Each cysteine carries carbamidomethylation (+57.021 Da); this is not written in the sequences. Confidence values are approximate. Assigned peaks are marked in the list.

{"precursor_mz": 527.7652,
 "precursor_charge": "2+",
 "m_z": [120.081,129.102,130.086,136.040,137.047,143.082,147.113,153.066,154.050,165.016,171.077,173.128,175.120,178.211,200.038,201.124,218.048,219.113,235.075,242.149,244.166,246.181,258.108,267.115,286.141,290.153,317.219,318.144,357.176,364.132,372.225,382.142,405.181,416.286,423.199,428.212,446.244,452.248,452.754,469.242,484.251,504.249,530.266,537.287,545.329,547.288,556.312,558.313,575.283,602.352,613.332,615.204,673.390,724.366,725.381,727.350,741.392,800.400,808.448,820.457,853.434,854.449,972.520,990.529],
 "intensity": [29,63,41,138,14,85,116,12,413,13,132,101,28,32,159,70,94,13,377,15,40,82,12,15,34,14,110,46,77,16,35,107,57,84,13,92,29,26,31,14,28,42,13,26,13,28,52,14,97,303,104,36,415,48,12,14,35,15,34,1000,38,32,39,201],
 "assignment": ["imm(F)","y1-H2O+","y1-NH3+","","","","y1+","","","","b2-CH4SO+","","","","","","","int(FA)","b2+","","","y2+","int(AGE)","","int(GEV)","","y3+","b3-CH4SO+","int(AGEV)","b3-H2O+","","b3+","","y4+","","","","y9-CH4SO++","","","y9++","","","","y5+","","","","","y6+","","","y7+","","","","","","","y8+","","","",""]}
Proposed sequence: SM[Oxidation]FAGEVAVK
Est. probability: 99%
Error: -0.6 ppm
Neutral mass: 1053.516 Da
Stretches of unproven order: none

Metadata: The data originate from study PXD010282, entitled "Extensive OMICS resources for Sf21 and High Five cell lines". Species listed for the study: Spodoptera frugiperda and Trichoplusia ni. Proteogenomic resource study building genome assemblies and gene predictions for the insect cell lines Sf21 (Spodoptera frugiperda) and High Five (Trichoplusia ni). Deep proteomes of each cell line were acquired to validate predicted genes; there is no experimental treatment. The digesting enzyme was trypsin. Note that fragments of known charge are reported as if singly charged.